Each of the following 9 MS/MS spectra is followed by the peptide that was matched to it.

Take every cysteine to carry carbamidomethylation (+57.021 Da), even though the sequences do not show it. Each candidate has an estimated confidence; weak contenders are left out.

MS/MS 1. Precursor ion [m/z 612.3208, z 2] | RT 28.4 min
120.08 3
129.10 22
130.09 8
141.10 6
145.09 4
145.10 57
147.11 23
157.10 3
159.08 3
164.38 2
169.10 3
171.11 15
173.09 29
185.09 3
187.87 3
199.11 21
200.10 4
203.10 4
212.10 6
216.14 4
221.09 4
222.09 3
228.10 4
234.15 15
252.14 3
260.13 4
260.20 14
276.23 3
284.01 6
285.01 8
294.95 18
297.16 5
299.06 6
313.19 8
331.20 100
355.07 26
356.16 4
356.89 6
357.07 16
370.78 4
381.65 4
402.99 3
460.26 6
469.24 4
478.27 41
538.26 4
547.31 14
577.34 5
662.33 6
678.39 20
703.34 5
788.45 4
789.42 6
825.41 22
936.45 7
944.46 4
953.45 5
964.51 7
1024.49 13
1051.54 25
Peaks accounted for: 147.11 = y1 +K, 234.15 = y2 +S, 331.20 = y3 +P, 478.27 = y4 +F, 577.34 = y5 +V, 678.39 = y6 +T, 964.51 = y9 +GTQ, 1051.54 = y10 +S, 173.09 = b2 +TA, 260.13 = b3 +S, 129.10 = y1-H2O, 130.09 = y1-NH3, 216.14 = y2-H2O, 313.19 = y3-H2O, 460.26 = y4-H2O, 789.42 = y7-NH3, 145.10 = a2, 157.10 = int(PS-CO), 159.08 = int(AS), 185.09 = int(PS), 120.08 = imm(F)
Assignment: TASGTQTVFPSK
Certainty: 0.99

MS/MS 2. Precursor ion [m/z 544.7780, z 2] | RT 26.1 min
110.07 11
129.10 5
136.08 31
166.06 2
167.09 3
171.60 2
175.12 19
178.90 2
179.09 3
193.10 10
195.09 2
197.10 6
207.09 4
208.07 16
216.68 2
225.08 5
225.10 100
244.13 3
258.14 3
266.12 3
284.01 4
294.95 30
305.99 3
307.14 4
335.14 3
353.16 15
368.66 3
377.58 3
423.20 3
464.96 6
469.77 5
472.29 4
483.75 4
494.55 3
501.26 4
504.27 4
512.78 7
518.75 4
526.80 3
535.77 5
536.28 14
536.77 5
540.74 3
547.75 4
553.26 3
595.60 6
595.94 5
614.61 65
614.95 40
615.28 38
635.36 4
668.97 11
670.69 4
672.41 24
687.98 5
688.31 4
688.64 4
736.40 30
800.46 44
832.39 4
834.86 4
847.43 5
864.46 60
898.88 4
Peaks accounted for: 175.12 = y1 +R, 423.20 = y3 +M(+15.99)T, 635.36 = y5 +VL, 736.40 = y6 +T, 864.46 = y7 +Q, 501.26 = y8²⁺ +H, 225.10 = b2 +SH, 353.16 = b3 +Q, 472.29 = y4-CH4SO, 672.41 = y6-CH4SO, 800.46 = y7-CH4SO, 847.43 = y7-NH3, 207.09 = b2-H2O, 335.14 = b3-H2O, 197.10 = a2, 512.78 = p-CH4SO²⁺, 535.77 = p-H2O²⁺, 110.07 = imm(H)
Assignment: SHQTVLM(+15.99)TR
Certainty: 0.99

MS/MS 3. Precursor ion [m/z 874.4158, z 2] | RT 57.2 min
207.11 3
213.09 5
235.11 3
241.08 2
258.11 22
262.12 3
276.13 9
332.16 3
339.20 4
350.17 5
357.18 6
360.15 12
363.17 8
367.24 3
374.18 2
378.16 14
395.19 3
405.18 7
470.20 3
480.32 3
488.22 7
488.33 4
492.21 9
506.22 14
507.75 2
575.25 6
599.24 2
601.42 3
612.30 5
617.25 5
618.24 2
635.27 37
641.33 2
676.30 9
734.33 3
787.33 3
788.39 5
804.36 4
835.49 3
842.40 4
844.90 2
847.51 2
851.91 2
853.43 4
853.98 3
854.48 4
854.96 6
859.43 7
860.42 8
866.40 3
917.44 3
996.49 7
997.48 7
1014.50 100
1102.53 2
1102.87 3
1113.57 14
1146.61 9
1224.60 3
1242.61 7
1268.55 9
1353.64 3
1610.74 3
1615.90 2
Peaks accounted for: 374.18 = y3 +FAH, 575.25 = y5 +SN, 676.30 = y6 +T, 804.36 = y7 +Q, 917.44 = y8 +L, 1014.50 = y9 +P, 507.75 = y9²⁺, 1113.57 = y10 +V, 1242.61 = y11 +E, 378.16 = b3 +(+42.01)-TSF, 506.22 = b4 +Q, 635.27 = b5 +E, 734.33 = b6 +V, 787.33 = y7-NH3, 996.49 = y9-H2O, 997.48 = y9-NH3, 1224.60 = y11-H2O, 1353.64 = y12-NH3, 213.09 = b2-H2O, 360.15 = b3-H2O, 617.25 = b5-H2O, 618.24 = b5-NH3, 350.17 = a3, 207.11 = int(SF-CO), 235.11 = int(SF), 258.11 = int(QE), 262.12 = int(NF), 276.13 = int(FQ), 339.20 = int(PLQ), 357.18 = int(QEV), 363.17 = int(SFQ), 405.18 = int(FQE), 492.21 = int(SFQE), 641.33 = int(PLQTSN)
Assignment: (+42.01)-TSFQEVPLQTSNFAH
Certainty: 0.99

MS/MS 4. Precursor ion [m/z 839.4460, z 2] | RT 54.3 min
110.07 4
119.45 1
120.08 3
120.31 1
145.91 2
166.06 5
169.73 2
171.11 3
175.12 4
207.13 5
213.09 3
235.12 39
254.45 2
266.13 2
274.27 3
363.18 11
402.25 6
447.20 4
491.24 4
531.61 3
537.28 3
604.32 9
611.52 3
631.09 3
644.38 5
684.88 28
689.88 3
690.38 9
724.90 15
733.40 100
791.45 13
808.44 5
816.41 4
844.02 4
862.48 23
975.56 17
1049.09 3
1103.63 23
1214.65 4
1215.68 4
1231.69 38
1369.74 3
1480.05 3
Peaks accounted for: 175.12 = y1 +R, 402.25 = y3 +IN, 644.38 = y5 +LE, 791.45 = y6 +F, 862.48 = y7 +A, 975.56 = y8 +L, 1103.63 = y9 +Q, 1231.69 = y10 +Q, 684.88 = y11²⁺ +H, 733.40 = y12²⁺ +P, 213.09 = b2 +PD, 447.20 = b4 +PH, 816.41 = b7 +QQL, 1214.65 = y10-NH3, 724.90 = y12-NH3²⁺, 207.13 = int(PH-CO), 235.12 = int(PH), 266.13 = int(HQ), 363.18 = int(PHQ), 604.32 = int(PHQQL), 110.07 = imm(H), 120.08 = imm(F)
Assignment: PDPHQQLAFLEINR
Certainty: 0.99

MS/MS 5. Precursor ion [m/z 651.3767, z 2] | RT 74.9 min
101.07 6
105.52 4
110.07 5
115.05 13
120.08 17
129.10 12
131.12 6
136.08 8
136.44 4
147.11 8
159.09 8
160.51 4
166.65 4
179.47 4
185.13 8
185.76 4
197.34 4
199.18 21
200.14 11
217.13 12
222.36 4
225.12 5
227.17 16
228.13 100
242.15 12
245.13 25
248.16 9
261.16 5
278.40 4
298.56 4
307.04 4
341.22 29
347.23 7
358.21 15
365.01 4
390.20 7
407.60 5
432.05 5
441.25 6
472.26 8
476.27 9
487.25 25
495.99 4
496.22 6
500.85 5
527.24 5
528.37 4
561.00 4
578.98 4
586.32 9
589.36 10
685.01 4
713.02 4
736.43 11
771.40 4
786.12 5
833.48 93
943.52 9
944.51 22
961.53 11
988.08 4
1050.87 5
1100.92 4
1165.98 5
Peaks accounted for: 147.11 = y1 +K, 248.16 = y2 +T, 347.23 = y3 +V, 476.27 = y4 +E, 589.36 = y5 +L, 736.43 = y6 +F, 833.48 = y7 +P, 961.53 = y8 +Q, 115.05 = b1 +(+43.01)-A, 228.13 = b2 +L, 341.22 = b3 +L, 129.10 = y1-H2O, 943.52 = y8-H2O, 944.51 = y8-NH3, 472.26 = y8-H2O²⁺, 200.14 = a2, 199.18 = int(LL-CO), 217.13 = int(PF-CO), 227.17 = int(LL), 242.15 = int(LQ), 245.13 = int(PF), 261.16 = int(FL), 358.21 = int(PFL), 390.20 = int(FLE), 487.25 = int(PFLE), 586.32 = int(PFLEV), 101.07 = imm(Q), 120.08 = imm(F)
Assignment: (+43.01)-ALLQPFLEVTK
Certainty: 0.99

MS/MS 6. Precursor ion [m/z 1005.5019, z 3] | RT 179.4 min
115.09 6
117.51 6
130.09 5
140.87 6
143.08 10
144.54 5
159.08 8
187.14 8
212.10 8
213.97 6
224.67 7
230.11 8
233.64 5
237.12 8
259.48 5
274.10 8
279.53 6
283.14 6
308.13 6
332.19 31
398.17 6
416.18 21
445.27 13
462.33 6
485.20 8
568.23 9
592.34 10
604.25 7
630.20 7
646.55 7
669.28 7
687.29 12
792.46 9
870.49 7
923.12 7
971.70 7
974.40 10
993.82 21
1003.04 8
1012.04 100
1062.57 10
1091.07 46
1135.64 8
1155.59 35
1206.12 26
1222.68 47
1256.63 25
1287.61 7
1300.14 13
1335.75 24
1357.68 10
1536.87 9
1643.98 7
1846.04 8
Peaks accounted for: 1222.68 = y11, 870.49 = y16²⁺, 1012.04 = y19²⁺ +PAD, 1062.57 = y20²⁺ +T, 1155.59 = y22²⁺ +EG, 1206.12 = y23²⁺ +T, 1357.68 = y26²⁺ +DST, 143.08 = b2 +AA, 230.11 = b3 +S, 416.18 = b5 +AD, 604.25 = b7 +ST, 1003.04 = y19-H2O²⁺, 212.10 = b3-H2O, 283.14 = b4-H2O, 398.17 = b5-H2O, 485.20 = b6-H2O, 687.29 = b8-H2O, 974.40 = b11-H2O, 115.09 = a2, 274.10 = int(SAD)
Assignment: AASADSTTEGTPADGFTVLSTKSLFLGQ(+0.98)KL
Certainty: 0.90

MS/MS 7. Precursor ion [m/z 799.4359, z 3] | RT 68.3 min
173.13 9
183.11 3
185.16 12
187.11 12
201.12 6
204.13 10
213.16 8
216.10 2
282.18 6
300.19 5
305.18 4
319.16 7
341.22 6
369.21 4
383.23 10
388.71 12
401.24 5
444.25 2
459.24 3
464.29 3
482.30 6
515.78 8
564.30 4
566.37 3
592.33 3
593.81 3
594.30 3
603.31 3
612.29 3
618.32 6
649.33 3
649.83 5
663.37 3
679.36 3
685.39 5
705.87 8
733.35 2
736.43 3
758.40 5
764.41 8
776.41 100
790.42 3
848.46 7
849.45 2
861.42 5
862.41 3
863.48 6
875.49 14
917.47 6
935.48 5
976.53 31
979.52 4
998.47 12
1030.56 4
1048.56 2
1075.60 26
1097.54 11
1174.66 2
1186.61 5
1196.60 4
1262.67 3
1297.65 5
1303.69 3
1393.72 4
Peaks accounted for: 305.18 = y3 +GTK, 592.33 = y6 +SSL, 679.36 = y7 +S, 776.41 = y8 +P, 388.71 = y8²⁺, 875.49 = y9 +V, 976.53 = y10 +T, 1075.60 = y11 +V, 1174.66 = y12 +V, 213.16 = b2 +VL, 341.22 = b3 +Q, 685.39 = b7, 848.46 = b8 +Y, 935.48 = b9 +S, 1048.56 = b10 +L, 401.24 = y4-NH3, 201.12 = y4-NH3²⁺, 758.40 = y8-H2O, 917.47 = b9-H2O, 1030.56 = b10-H2O, 1303.69 = b13-H2O, 185.16 = a2, 187.11 = int(SV), 216.10 = int(QS), 282.18 = int(VVT-H2O), 300.19 = int(VVT)
Assignment: VLQSSGLYSLSSVVTVPSSSLGTK
Certainty: 0.99

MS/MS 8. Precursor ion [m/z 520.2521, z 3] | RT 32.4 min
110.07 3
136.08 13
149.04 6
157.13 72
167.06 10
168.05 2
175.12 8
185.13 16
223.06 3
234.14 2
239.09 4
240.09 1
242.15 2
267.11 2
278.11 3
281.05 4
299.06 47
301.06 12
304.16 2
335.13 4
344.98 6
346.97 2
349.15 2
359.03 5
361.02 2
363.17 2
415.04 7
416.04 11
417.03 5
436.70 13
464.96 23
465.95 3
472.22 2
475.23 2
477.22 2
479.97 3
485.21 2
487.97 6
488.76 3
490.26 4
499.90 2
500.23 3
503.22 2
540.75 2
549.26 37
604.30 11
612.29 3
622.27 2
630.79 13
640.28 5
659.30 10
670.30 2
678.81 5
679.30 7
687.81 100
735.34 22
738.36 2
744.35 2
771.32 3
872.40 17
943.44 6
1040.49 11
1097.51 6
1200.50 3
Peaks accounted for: 175.12 = y1 +R, 304.16 = y2 +E, 490.26 = y4 +SV, 604.30 = y5 +N, 735.34 = y6 +M, 872.40 = y7 +H, 436.70 = y7²⁺, 943.44 = y8 +A, 472.22 = y8²⁺, 1040.49 = y9 +P, 1097.51 = y10 +G, 549.26 = y10²⁺, 630.79 = y11²⁺ +Y, 659.30 = y12²⁺ +G, 687.81 = y13²⁺ +G, 744.35 = y14²⁺ +I, 185.13 = b2 +AI, 242.15 = b3 +G, 540.75 = y10-NH3²⁺, 678.81 = y13-H2O²⁺, 679.30 = y13-NH3²⁺, 157.13 = a2, 278.11 = int(GGY), 335.13 = int(GGYG), 110.07 = imm(H), 136.08 = imm(Y)
Assignment: AIGGYGPAHMNSVER
Certainty: 0.99

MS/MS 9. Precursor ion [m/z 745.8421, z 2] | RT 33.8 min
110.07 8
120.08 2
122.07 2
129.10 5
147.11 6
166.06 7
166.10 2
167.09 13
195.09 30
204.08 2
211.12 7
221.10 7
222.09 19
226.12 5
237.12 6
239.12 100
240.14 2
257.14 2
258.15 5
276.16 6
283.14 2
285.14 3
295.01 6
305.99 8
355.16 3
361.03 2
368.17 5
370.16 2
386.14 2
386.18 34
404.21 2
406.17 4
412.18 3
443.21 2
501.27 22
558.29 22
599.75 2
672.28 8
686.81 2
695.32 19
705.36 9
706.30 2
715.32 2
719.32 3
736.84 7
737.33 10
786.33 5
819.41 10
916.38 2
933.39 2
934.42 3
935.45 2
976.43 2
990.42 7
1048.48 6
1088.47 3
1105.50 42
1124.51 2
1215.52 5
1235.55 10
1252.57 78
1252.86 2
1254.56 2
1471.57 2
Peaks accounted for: 147.11 = y1 +K, 276.16 = y2 +E, 404.21 = y3 +Q, 501.27 = y4 +P, 558.29 = y5 +G, 705.36 = y6 +F, 819.41 = y7 +N, 934.42 = y8 +D, 1048.48 = y9 +N, 1105.50 = y10 +G, 1252.57 = y11 +F, 695.32 = y12²⁺ +H, 239.12 = b2 +TH, 386.18 = b3 +F, 443.21 = b4 +G, 672.28 = b6 +ND, 786.33 = b7 +N, 933.39 = b8 +F, 990.42 = b9 +G, 1215.52 = b11 +PQ, 129.10 = y1-H2O, 258.15 = y2-H2O, 1088.47 = y10-NH3, 1235.55 = y11-NH3, 686.81 = y12-NH3²⁺, 221.10 = b2-H2O, 368.17 = b3-H2O, 599.75 = b11-NH3²⁺, 211.12 = a2, 736.84 = p-H2O²⁺, 737.33 = p-NH3²⁺, 226.12 = int(PQ), 257.14 = int(HF-CO), 283.14 = int(GPQ), 285.14 = int(HF), 355.16 = int(PQE), 110.07 = imm(H), 120.08 = imm(F)
Assignment: THFGNDNFGPQEK
Certainty: 0.99

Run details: Taxonomy: Homo sapiens. The method of fragmentation was HCD.